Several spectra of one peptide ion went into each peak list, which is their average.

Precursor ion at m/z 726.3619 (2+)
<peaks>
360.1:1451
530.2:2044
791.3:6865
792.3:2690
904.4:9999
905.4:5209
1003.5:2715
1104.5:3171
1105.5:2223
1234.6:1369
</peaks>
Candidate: AFETVLSWLDDR
Posterior probability: 90%
Residues whose order the peaks leave open: A1-E3, S7-R12
Fragment annotation:
m/z 791.3: y6
m/z 904.4: y7
m/z 1003.5: y8
m/z 1104.5: y9
m/z 530.2: b5-H2O
m/z 792.3: y6 M+1
m/z 905.4: y7 M+1
m/z 1105.5: y9 M+1

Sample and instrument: This one is from Zea mays. Dissociation method: HCD. Low-resolution MS/MS; allow 0.5 m/z on fragment masses.